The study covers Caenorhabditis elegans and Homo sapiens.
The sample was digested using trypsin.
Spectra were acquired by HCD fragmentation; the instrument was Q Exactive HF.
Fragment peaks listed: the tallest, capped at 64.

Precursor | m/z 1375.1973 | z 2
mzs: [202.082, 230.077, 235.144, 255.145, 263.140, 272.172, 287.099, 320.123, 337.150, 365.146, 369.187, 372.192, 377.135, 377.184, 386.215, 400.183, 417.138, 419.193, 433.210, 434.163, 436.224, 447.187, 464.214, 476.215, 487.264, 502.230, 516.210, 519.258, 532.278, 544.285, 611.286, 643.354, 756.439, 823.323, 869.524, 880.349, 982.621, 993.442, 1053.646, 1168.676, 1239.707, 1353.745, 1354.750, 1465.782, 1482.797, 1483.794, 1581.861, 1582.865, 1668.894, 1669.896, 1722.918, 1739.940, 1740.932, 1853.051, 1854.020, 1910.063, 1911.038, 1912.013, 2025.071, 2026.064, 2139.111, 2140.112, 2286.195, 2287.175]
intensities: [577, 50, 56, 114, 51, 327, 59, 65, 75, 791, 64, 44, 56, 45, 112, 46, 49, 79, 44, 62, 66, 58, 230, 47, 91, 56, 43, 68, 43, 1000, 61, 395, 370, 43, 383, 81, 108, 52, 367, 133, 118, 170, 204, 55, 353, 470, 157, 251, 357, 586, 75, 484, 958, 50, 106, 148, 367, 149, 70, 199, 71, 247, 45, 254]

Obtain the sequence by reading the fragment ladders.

For the precursor at m/z 1375.1973 in charge state 2+, the neutral mass is 2748.380 Da.

In the y series, reading runs from the C-terminus and begins at water plus a proton (19.018):
y2 272.172: +253.154 = a gap, perhaps P + R
y3 386.215: +114.043 = N
y4 487.264: +101.049 = T
y5 544.285: +57.021 = G
y6 643.354: +99.069 = V
y7 756.439: +113.085 = L/I
y8 869.524: +113.085 = L/I
y9 982.621: +113.097 = L/I
y10 1053.646: +71.025 = A
y11 1168.676: +115.030 = D
y12 1239.707: +71.031 = A
y13 1353.745: +114.038 = N
y14 1482.797: +129.052 = E
y15 1581.861: +99.064 = V
y16 1668.894: +87.033 = S
y17 1739.940: +71.046 = A
y19 1910.063: +170.123 = a gap, perhaps A + V, or G + L/I
y20 2025.071: +115.008 = D
y21 2139.111: +114.040 = N
y22 2286.195: +147.084 = F
What remains between the final y ion and the whole peptide (MH+)? 463.19 = a gap of unknown composition

Here is the b series, read from the N-terminus and starting from a proton (1.007):
b2 202.082: +201.075 = a gap, perhaps N + S
b3 365.146: +163.064 = Y
b4 464.214: +99.068 = V
b5 611.286: +147.072 = F

Result: [201.075 Da]YVFND[170.123 Da]ASVENADALLLVGTN[253.154 Da], incomplete where a mass is shown. Mass does not tell L from I, so L stands for either.

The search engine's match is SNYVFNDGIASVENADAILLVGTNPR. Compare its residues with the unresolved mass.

- SN: calculated 201.075, observed 201.075
- GI: calculated 170.106, observed 170.123
- PR: calculated 253.154, observed 253.154
Whole peptide: calculated 2748.372 Da, measured 2748.380.

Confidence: 99%
Matched peaks: 544.285 y5 | 1740.932 y17 isotope | 365.146 b3 | 1669.896 y16 isotope | 202.082 b2 | 1739.940 y17 | 1483.794 y14 isotope | 643.354 y6 | 869.524 y8 | 756.439 y7 | 1053.646 y10 | 1668.894 y16 | 1482.797 y14 | 272.172 y2 | 1582.865 y15 isotope | 464.214 b4 | 1354.750 y13 isotope | 1353.745 y13 | 1581.861 y15 | 1910.063 y19 | 1168.676 y11 | 1239.707 y12 | 255.145 y2-NH3 | 386.215 y3 | 982.621 y9 | 487.264 y4 | 880.349 b8-NH3 | 1722.918 y17-NH3 | 337.150 a3 | 2139.111 y21 | 2025.071 y20 | 436.224 a4 | 369.187 y3-NH3 | 611.286 b5 | 287.099 int(NDG) | 447.187 b4-NH3 | 235.144 int(YV-CO) | 1465.782 y14-NH3 | 993.442 b9-NH3 | 263.140 int(YV) | 230.077 int(ND) | 476.215 int(VFND) | 400.183 int(NDGI) | 2286.195 y22 | 377.184 int(NYV) | 823.323 b7-NH3